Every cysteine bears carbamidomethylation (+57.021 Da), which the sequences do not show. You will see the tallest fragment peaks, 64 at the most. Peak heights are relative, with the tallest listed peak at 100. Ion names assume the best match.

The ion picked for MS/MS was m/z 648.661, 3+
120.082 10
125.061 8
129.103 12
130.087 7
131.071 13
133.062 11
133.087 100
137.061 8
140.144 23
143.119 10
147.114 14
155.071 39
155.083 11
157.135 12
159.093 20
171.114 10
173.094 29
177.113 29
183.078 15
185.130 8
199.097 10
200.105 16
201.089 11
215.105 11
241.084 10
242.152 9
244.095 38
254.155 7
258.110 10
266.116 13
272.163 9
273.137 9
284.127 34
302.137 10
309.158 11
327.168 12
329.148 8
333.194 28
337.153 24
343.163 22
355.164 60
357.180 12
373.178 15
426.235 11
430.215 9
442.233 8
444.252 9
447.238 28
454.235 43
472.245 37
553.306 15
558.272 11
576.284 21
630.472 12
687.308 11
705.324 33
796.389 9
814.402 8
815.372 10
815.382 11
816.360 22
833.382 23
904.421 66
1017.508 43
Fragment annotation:
y1	147.114
y2	333.194
y3	447.238
y4	576.284
y5	705.324
y6	833.382
y7	904.421
y8	1017.508
b2	201.089
b3	302.137
b4	373.178
b5	472.245
b8	814.402
y1-H2O	129.103
y1-NH3	130.087
y3-NH3	430.215
y4-H2O	558.272
y5-H2O	687.308
y6-H2O	815.372
y6-NH3	816.360
b2-H2O	183.078
b3-H2O	284.127
b4-H2O	355.164
b5-H2O	454.235
b6-H2O	553.306
b8-H2O	796.389
a2	173.094
a5	444.252
int(AV-CO)	143.119
int(LA-CO)	157.135
int(AV)	171.114
int(LA)	185.130
int(AQ)	200.105
int(VD)	215.105
int(QI)	242.152
int(DQ)	244.095
int(QE)	258.110
int(TAV)	272.163
int(AQE)	329.148
int(VDQ)	343.163
int(DQI)	357.180
int(VVDQ)	442.233
imm(W)	159.093
Candidate peptides:
1. EATAVVDQILAQEENWK	99%
Modified residues: none; Theoretical neutral mass: 1942.9636 Da; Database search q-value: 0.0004; Taxon: Homo sapiens; Measured neutral mass: 1942.961 Da; Stretches of unproven order: E1-A2, V6-Q8

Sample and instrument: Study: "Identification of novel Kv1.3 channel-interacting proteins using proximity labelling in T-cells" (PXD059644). Sample source (organism): Homo sapiens. Experimental condition: strain: Jurkat clone E6-1; material: cells; medium: RPMI-1640 with 10% FBS. Protease: trypsin. Tandem mass spectra were obtained on Q Exactive. Fragments with a clear isotope pattern were recalculated as singly charged ions.